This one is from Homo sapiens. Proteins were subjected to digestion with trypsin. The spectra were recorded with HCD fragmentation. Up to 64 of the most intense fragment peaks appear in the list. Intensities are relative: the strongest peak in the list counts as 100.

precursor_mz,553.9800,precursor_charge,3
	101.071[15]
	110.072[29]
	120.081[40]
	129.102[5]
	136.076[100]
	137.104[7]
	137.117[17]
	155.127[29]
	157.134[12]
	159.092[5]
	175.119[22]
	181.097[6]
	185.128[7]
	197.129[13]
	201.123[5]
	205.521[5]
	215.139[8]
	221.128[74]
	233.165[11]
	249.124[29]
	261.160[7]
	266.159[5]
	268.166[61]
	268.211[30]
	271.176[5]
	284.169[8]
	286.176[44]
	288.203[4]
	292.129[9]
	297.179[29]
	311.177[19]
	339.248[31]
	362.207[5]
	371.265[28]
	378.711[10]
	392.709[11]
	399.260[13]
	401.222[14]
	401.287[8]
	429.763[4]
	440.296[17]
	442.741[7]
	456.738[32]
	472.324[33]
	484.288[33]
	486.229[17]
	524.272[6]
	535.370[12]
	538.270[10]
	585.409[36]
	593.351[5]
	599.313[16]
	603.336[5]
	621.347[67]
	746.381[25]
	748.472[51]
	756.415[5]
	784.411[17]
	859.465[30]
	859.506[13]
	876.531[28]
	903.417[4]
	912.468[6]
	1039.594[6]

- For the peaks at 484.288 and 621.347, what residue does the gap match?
  Peak-to-peak difference 137.059; matches histidine (H), residue mass 137.059.

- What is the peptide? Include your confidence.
  VRLDHYQYLALLR - good

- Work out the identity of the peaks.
  136.076 Imm-Y | 621.347 b5 | 748.472 y6 | 120.081 b2-NH3 2+ | 585.409 y5 | 484.288 b4 | 472.324 y4 | 456.738 b7 2+ | 110.072 Imm-H | 876.531 y7 | 175.119 y1 | 311.177 b5 2+ | 784.411 b6 | 101.071 Imm-Q | 859.506 y7-NH3 | 157.134 internal LA-CO | 392.709 b6 2+ | 538.270 b8 2+ | 292.129 internal YQ | 401.287 y3 | 185.128 internal LA | 1039.594 y8 | 912.468 b7 | 603.336 b5-H2O | 756.415 a6 | 593.351 a5 | 271.176 y2-NH3 | 288.203 y2

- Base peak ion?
  The signal at m/z 136.076 is annotated Imm-Y: the immonium ion of tyrosine.